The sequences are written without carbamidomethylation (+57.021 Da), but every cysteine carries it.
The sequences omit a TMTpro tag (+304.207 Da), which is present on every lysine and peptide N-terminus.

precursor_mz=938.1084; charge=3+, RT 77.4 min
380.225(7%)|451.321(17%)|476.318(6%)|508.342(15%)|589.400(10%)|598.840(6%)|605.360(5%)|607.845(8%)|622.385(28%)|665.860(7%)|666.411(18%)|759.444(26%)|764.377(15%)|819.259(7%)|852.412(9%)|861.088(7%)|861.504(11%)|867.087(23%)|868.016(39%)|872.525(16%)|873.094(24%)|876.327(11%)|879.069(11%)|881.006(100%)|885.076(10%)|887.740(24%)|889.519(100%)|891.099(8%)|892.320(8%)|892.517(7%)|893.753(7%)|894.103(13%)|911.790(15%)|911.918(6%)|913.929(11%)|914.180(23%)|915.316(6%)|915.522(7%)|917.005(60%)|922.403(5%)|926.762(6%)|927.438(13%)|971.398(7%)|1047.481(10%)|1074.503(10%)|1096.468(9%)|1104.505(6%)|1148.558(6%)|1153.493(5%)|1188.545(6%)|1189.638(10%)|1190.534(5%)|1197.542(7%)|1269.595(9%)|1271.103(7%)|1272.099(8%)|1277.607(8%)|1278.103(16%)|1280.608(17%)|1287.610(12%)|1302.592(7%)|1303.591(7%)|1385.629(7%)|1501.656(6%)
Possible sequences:
1. DTNEYFNNT[Phospho]DENVLHNGK: firm
Modified residues: phosphorylation on T9 | Formula: C105[13C]14H181N28[15N]4O44P | Error: +1.3 ppm | Explained intensity: 20% | Backbone bonds with an ion: 11 of 17 | Source protein: Uncharacterized protein (PF3D7_1215400, Q8I5Q2) | Stretches of unproven order: D1-E4, T9-D10, E11-V13
Fragment matches:
380.23,y4++
451.32,y1
508.34,y2
598.84,y8-H2O++
605.36,y3-NH3
607.85,y8++
622.39,y3
759.44,y4
764.38,b4
872.53,y5
927.44,b5
1074.50,b6
1188.55,b7
1302.59,b8
1303.59,b8 M+1
1385.63,b9-H3PO4

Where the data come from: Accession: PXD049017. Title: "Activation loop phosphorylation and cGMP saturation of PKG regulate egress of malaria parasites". Derived from Plasmodium falciparum 3D7. Conditions of this sample: strain: 3D7; material: schizonts; treatment: compound 2 for 2 h then washout for 15 min; extract: phosphopeptides (SMOAC TiO2 and Fe-NTA), high pH reversed-phase fraction; tmt mix: PKG-GFP control, pkg T695A and pkg T695E lines (rapamycin treated), 3 biological x 2 technical replicates; fraction: 4. The protein sample was treated with trypsin for digestion. Spectra were recorded on Orbitrap Eclipse using CID fragmentation.